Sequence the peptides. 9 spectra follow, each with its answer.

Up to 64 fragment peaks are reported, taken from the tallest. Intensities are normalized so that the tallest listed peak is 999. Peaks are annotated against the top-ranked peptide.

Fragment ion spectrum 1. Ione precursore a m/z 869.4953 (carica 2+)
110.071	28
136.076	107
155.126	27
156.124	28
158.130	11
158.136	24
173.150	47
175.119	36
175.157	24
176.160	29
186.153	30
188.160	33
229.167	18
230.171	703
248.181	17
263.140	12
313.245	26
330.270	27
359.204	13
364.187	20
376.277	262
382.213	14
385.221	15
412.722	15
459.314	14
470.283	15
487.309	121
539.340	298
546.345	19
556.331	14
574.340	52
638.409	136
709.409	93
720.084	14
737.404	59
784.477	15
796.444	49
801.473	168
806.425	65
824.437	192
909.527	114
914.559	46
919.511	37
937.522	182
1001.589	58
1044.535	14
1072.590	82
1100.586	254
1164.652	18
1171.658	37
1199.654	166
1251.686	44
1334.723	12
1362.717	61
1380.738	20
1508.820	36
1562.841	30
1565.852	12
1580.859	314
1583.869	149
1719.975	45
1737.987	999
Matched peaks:
m/z 376.277: y_1
m/z 539.340: y_2
m/z 638.409: y_3
m/z 801.473: y_4
m/z 914.559: y_5
m/z 1001.589: y_6
m/z 1164.652: y_7
m/z 1251.686: y_8
m/z 1380.738: y_9
m/z 487.309: b_2
m/z 574.340: b_3
m/z 737.404: b_4
m/z 824.437: b_5
m/z 412.722: b_5++
m/z 937.522: b_6
m/z 1100.586: b_7
m/z 1199.654: b_8
m/z 1362.717: b_9
m/z 470.283: b_2-NH3
m/z 556.331: b_3-H2O
m/z 806.425: b_5-H2O
m/z 919.511: b_6-H2O
m/z 330.270: a_1
m/z 459.314: a_2
m/z 546.345: a_3
m/z 709.409: a_4
m/z 796.444: a_5
m/z 909.527: a_6
m/z 1072.590: a_7
m/z 1171.658: a_8
m/z 1334.723: a_9
m/z 1737.987: p
m/z 263.140: YV internal
m/z 364.187: YSI internal
m/z 136.076: imm. Y
m/z 230.171: cleaved tag
Candidate peptides: {"K[TMT6plex]ESYSIYVYK[TMT6plex]": "fairly high", "[TMT6plex]-KESYSIYVYK[TMT6plex]": "very low"}
Localization is not certain.

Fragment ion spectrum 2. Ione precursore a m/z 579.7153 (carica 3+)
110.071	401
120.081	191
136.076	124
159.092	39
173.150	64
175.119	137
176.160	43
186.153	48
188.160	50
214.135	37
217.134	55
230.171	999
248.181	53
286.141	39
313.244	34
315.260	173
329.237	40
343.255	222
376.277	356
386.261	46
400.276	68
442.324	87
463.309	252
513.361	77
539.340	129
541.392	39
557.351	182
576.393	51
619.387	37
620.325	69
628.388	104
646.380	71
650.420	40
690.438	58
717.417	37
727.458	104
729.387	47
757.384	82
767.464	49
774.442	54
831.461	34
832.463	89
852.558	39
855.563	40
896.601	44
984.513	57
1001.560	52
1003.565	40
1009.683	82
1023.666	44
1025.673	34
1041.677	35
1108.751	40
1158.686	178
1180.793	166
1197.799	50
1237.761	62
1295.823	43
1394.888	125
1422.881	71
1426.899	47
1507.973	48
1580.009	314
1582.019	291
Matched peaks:
m/z 376.277: y_1
m/z 539.340: y_2
m/z 896.601: y_3
m/z 1009.683: y_4
m/z 1108.751: y_5
m/z 343.255: b_1
m/z 442.324: b_2
m/z 557.351: b_3
m/z 628.388: b_4
m/z 727.458: b_5
m/z 1197.799: b_7
m/z 315.260: a_1
m/z 286.141: VDA internal
m/z 136.076: imm. Y
m/z 230.171: cleaved tag
Candidate peptides: {"[TMT6plex]-IVDAVIK[TMT6plex]YK[TMT6plex] isolated at M+1": "high"}

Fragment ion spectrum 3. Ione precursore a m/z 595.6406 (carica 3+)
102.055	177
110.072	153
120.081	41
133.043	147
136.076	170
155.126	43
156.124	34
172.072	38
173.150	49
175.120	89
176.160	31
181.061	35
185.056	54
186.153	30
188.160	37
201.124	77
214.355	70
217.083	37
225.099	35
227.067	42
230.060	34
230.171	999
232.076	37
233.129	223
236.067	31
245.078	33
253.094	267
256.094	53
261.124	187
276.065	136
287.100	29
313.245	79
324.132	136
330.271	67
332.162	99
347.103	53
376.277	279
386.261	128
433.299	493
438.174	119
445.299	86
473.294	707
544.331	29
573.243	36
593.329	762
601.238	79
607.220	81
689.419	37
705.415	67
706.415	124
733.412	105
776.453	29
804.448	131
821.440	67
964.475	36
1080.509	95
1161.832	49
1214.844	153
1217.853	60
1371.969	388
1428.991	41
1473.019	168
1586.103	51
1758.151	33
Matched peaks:
m/z 376.277: y_1
m/z 433.299: y_2
m/z 593.329: y_3
m/z 706.415: y_4
m/z 821.440: y_5
m/z 473.294: b_2
m/z 733.412: b_4
m/z 804.448: b_5
m/z 964.475: b_6
m/z 445.299: a_2
m/z 705.415: a_4
m/z 776.453: a_5
m/z 332.162: PYA internal
m/z 347.103: AC[Carbamidomethyl]D internal
m/z 607.220: PYAC[Carbamidomethyl]D internal
m/z 689.419: K[TMT6plex]PYA internal
m/z 133.043: imm. C(cam)
m/z 136.076: imm. Y
m/z 230.171: cleaved tag
Candidate peptides: {"DK[TMT6plex]PYAC[Carbamidomethyl]DIC[Carbamidomethyl]GK[TMT6plex]": "high"}

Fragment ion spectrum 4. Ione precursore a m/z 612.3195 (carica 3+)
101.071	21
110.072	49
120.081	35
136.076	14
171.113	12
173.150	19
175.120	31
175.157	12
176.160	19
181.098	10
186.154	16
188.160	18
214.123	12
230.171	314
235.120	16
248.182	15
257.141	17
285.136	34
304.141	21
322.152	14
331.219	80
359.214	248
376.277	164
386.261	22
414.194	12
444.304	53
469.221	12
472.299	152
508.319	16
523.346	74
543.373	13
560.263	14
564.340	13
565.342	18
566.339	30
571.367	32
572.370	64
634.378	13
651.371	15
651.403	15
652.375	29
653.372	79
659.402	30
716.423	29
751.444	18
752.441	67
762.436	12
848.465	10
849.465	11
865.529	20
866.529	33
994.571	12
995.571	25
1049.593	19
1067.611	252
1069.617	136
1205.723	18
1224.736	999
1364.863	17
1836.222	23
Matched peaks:
m/z 376.277: y_1
m/z 523.346: y_2
m/z 651.403: y_3
m/z 322.152: b_3
m/z 469.221: b_4
m/z 634.378: y_3-NH3
m/z 762.436: y_4-NH3
m/z 304.141: b_3-H2O
m/z 101.071: imm. Q
m/z 110.072: imm. H
m/z 120.081: imm. F
m/z 230.171: cleaved tag
Candidate peptides: {"SPHFFQPTNQQFK[TMT6plex]": "fairly high"}

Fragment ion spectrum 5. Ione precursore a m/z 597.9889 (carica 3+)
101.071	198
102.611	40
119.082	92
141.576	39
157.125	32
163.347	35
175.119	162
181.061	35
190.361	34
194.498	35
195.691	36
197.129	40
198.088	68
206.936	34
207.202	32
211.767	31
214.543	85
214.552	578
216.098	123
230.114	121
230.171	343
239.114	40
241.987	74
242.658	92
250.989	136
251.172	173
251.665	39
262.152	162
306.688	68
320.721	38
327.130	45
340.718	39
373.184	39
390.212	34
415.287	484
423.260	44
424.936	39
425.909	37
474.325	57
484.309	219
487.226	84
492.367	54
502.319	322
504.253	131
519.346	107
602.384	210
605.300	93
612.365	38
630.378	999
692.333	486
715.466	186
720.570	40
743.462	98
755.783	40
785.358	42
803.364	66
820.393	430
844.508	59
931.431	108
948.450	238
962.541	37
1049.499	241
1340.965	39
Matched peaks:
m/z 175.119: y_1
m/z 262.152: y_2
m/z 390.212: y_3
m/z 504.253: y_4
m/z 605.300: y_5
m/z 692.333: y_6
m/z 820.393: y_7
m/z 948.450: y_8
m/z 1049.499: y_9
m/z 415.287: b_2
m/z 502.319: b_3
m/z 251.665: b_3++
m/z 630.378: b_4
m/z 743.462: b_5
m/z 844.508: b_6
m/z 373.184: y_3-NH3
m/z 487.226: y_4-NH3
m/z 803.364: y_7-NH3
m/z 931.431: y_8-NH3
m/z 484.309: b_3-H2O
m/z 242.658: b_3-H2O++
m/z 612.365: b_4-H2O
m/z 306.688: b_4-H2O++
m/z 474.325: a_3
m/z 602.384: a_4
m/z 715.466: a_5
m/z 198.088: SQ-H2O internal
m/z 216.098: SQ internal
m/z 230.114: TQ internal
m/z 101.071: imm. Q
m/z 230.171: cleaved tag
Candidate peptides: {"K[TMT6plex]GSQITQQSTNQSR": "high"}

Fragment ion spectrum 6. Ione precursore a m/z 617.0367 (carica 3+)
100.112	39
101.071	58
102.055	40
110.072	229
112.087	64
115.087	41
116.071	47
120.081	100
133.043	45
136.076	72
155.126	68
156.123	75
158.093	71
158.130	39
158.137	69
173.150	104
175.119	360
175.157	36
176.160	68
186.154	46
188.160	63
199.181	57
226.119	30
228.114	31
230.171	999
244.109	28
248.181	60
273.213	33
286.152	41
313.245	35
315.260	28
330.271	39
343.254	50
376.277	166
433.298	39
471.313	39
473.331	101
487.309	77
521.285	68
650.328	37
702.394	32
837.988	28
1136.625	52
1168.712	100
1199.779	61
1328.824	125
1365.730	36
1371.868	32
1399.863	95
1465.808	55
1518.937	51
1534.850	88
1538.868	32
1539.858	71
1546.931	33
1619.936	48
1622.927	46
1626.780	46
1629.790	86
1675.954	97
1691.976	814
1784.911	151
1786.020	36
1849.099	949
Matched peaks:
m/z 175.119: y_1
m/z 521.285: y_4
m/z 650.328: y_5
m/z 1136.625: y_7
m/z 1622.927: y_9
m/z 1199.779: b_6
m/z 1328.824: b_7
m/z 1399.863: b_8
m/z 1546.931: b_9
m/z 158.093: y_1-NH3
m/z 286.152: y_2-NH3
m/z 199.181: a_2
m/z 1371.868: a_8
m/z 1518.937: a_9
m/z 1849.099: p
m/z 101.071: imm. Q
m/z 102.055: imm. E
m/z 112.087: imm. R-NH3
m/z 120.081: imm. F
m/z 230.171: cleaved tag
Candidate peptides: {"LIK[TMT6plex]EK[TMT6plex]EEAFQR": "high"}

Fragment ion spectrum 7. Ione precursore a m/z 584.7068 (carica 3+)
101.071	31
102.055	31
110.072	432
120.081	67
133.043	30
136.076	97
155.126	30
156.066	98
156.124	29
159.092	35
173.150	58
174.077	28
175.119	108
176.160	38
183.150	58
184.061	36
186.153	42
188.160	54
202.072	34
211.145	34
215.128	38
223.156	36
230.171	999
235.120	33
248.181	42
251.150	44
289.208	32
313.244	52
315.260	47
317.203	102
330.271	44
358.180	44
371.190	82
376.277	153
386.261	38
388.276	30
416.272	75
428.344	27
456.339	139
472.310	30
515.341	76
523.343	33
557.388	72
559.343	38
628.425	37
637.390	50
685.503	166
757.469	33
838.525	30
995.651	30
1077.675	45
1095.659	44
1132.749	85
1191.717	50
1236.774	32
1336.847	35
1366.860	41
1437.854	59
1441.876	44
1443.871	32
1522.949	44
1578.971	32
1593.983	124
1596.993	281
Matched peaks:
m/z 376.277: y_1
m/z 523.343: y_2
m/z 637.390: y_3
m/z 1236.774: y_6
m/z 317.203: b_1
m/z 416.272: b_2
m/z 515.341: b_3
m/z 628.425: b_4
m/z 757.469: b_5
m/z 289.208: a_1
m/z 388.276: a_2
m/z 102.055: imm. E
m/z 120.081: imm. F
m/z 230.171: cleaved tag
Candidate peptides: {"[TMT6plex]-SVVLEK[TMT6plex]NFK[TMT6plex] isolated at M+1": "fairly high"}

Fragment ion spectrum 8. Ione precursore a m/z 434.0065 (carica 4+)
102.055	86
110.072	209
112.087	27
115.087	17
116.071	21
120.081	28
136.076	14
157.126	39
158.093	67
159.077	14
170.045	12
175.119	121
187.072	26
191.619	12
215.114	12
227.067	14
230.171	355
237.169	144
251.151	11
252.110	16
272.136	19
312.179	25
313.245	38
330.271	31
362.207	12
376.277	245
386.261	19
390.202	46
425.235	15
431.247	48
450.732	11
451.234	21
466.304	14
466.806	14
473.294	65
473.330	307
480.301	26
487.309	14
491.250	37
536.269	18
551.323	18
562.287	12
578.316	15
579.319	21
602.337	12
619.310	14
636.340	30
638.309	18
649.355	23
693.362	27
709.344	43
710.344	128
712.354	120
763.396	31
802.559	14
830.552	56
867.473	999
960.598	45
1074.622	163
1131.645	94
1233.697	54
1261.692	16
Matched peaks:
m/z 376.277: y_1
m/z 473.330: y_2
m/z 237.169: y_2++
m/z 473.294: b_2
m/z 830.552: b_3
m/z 480.301: b_4++
m/z 1074.622: b_5
m/z 1131.645: b_6
m/z 330.271: a_1
m/z 802.559: a_3
m/z 602.337: DK[TMT6plex]E internal
m/z 102.055: imm. E
m/z 230.171: cleaved tag
Candidate peptides: {"K[TMT6plex]DK[TMT6plex]EDGEPK[TMT6plex]": "fairly high", "[TMT6plex]-KDK[TMT6plex]EDGEPK[TMT6plex]": "very low"}
Localization is not certain.

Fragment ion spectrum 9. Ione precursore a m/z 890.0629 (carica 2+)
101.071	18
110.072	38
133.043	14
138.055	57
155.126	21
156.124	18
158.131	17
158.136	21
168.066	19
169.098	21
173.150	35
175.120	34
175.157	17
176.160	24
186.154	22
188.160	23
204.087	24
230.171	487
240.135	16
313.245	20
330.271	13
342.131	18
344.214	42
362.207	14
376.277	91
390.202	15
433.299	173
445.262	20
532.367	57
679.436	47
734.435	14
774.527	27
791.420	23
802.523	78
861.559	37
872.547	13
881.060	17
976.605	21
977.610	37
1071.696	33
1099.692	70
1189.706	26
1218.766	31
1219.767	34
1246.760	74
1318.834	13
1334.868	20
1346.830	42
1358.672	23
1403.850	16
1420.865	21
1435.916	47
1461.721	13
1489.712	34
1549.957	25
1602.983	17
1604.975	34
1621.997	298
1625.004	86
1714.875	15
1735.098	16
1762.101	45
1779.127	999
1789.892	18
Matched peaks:
m/z 376.277: y_1
m/z 433.299: y_2
m/z 532.367: y_3
m/z 679.436: y_4
m/z 976.605: y_7
m/z 344.214: b_1
m/z 445.262: b_2
m/z 802.523: b_3
m/z 1099.692: b_6
m/z 1246.760: b_7
m/z 872.547: y_6-NH3
m/z 774.527: a_3
m/z 1071.696: a_6
m/z 1218.766: a_7
m/z 230.171: cleaved tag
m/z 977.610: y_7 13C
m/z 1219.767: a_7 13C
Candidate peptides: {"[TMT6plex]-NTK[TMT6plex]SPLFVGK[TMT6plex] isolated at M+1": "high"}

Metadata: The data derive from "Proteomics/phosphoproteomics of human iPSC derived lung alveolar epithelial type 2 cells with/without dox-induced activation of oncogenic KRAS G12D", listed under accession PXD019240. Sample: Homo sapiens. The proteins underwent trypsin digestion. Data acquired on Q Exactive HF-X. The software merged each recognised isotope cluster into one peak at charge 1.